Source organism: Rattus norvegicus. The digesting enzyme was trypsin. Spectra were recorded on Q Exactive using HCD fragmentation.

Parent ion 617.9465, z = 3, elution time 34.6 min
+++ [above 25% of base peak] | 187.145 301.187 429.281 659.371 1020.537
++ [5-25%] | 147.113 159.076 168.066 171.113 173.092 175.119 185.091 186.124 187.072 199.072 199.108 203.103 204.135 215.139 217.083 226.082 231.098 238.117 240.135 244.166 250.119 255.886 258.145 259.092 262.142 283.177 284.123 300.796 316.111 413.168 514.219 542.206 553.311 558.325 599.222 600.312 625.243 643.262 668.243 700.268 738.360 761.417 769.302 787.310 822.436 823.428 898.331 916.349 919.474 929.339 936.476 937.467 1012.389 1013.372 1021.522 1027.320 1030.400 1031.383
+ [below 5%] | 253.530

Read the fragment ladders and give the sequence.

Neutral precursor mass: 1850.818 Da, from m/z 617.9465 at charge 3+.

y series, read from the C-terminus, beginning at water plus a proton (19.018):
y1 147.113: +128.095 = K
y2 204.135: +57.022 = G
y3 301.187: +97.052 = P
y4 429.281: +128.094 = K
y5 558.325: +129.044 = E
y6 659.371: +101.046 = T
y7 822.436: +163.065 = Y
y8 936.476: +114.040 = N
From the last y ion to the whole peptide (MH+): 915.35 = a gap (residues unknown)

b ions read from the N-terminal end; the starting point is a proton (1.007):
b2 199.108: +198.101 = tentatively P + T, order unknown
b ion 514.219: +315.111 = tentatively E + W, order unknown
b ion 643.262: +129.043 = E
b ion 700.268: +57.006 = G
b ion 787.310: +87.042 = S
b ion 916.349: +129.039 = E
b ion 1030.400: +114.051 = N

That gives [gap 198.101][gap 315.111]EGSENYTEKPGK; these steps do not settle the rest.

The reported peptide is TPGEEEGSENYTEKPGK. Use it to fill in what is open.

198.101 = TP (calculated 198.100)
315.111 = GEE (calculated 315.107)
Peptide mass: 1850.817 Da (calculated).

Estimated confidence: 98%
Fragment annotation: y1 147.113 | internal-GE-CO 159.076 | a2 171.113 | y2-H2O 186.124 | internal-GE 187.072 | internal-SE-H2O 199.072 | b2 199.108 | internal-TE-CO 203.103 | y2 204.135 | internal-SE 217.083 | internal-TE 231.098 | b3-H2O 238.117 | internal-EK-H2O 240.135 | internal-EK 258.145 | internal-EE 259.092 | y3-H2O 283.177 | internal-PGE 284.123 | y3 301.187 | internal-PGEE 413.168 | y4 429.281 | b5 514.219 | internal-PGEEE 542.206 | y5 558.325 | b6-H2O 625.243 | b6 643.262 | y6 659.371 | b7 700.268 | b8-H2O 769.302 | b8 787.310 | y7 822.436 | b9-H2O 898.331 | b9 916.349 | y8 936.476 | b10-H2O 1012.389 | b10-NH3 1013.372 | b10 1030.400